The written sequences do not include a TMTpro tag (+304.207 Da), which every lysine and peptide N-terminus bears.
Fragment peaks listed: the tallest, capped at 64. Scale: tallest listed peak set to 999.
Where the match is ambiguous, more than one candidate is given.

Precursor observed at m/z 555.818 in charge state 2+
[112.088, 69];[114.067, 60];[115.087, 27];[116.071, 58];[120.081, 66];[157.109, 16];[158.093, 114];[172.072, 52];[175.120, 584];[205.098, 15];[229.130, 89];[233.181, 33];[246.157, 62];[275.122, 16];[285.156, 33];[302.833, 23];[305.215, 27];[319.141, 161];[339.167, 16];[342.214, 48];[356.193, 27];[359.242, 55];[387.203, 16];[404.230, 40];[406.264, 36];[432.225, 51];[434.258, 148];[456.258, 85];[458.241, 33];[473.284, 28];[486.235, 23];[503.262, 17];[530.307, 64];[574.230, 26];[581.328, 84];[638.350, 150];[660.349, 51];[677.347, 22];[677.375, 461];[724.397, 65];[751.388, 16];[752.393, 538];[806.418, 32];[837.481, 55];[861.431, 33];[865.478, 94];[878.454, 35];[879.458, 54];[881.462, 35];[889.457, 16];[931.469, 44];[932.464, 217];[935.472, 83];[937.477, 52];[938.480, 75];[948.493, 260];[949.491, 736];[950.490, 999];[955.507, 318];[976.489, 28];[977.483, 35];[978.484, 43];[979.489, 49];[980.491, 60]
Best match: EFGNLAR (prob. 0.99)
PTMs: only the fixed ones
Chemical formula: C43[13C]7H80N12[15N]2O14
Share of listed intensity explained: 47%
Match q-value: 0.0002
Taxon: Mus musculus
Observed mass: 1109.621 Da
Order taken from the database: none
Ion assignments: 175.120 -> y1, 752.393 -> b4, 677.375 -> y6, 319.141 -> internal FGN, 638.350 -> b3, 434.258 -> b1, 158.093 -> y1-NH3, 865.478 -> b5, 229.130 -> y2-NH3, 456.258 -> y4-NH3, 581.328 -> b2, 112.088 -> imm(R-NH3), 120.081 -> imm(F), 724.397 -> a4, 530.307 -> y5, 246.157 -> y2, 837.481 -> a5, 359.242 -> y3, 660.349 -> y6-NH3, 432.225 -> internal FGNL, 342.214 -> y3-NH3, 406.264 -> a1, 285.156 -> internal GNL, 473.284 -> y4, 356.193 -> internal GNLA, 305.215 -> intact tag, 157.109 -> y1-H2O

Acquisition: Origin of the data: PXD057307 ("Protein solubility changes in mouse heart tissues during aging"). Sample source (organism): Mus musculus. The sample: material: heart tissue; fraction: 31. enzyme=trypsin. For these measurements the instrument was Q Exactive HF and fragmentation was done by HCD.